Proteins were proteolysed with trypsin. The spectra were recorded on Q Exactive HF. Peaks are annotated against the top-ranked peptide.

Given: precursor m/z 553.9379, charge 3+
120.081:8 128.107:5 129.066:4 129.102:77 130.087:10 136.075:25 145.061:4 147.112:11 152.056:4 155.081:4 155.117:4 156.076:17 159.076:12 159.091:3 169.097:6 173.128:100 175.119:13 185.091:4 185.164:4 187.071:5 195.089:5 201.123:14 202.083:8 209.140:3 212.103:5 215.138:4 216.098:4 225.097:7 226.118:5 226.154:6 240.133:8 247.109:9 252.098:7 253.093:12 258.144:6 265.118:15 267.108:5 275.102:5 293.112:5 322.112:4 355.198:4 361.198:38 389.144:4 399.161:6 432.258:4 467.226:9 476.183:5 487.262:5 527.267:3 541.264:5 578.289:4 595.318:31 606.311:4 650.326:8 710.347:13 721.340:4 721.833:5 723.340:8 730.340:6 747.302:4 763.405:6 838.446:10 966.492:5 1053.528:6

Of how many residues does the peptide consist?
Residue count: 13.

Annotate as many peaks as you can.
147.112,y1+ +K
432.258,y3+ +RE
595.318,y4+ +Y
710.347,y5+ +D
838.446,y6+ +K
966.492,y7+ +Q
1053.528,y8+ +S
527.267,y8++
730.340,y11++ +EYN
201.123,b2+ +SL
129.102,y1-H2O+
130.087,y1-NH3+
258.144,y2-H2O+
578.289,y4-NH3+
721.340,y11-H2O++
721.833,y11-NH3++
173.128,a2+
202.083,int. NS
216.098,int. SQ
265.118,int. EY-CO
275.102,int. EY-H2O
293.112,int. EY
136.075,immonium Y

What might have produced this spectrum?
- SLEYNSQKDYREK (confidence 0.99)

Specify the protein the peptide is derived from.
Ketol-acid reductoisomerase, mitochondrial (An09g03940, A0A3F3R5D9, Aspergillus niger), residues 360 to 372 (not unique: other genes encoding it, 6).

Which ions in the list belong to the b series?
b2.

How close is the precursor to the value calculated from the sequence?
m/z calculated: 553.9373. Resulting error: +1.1 ppm.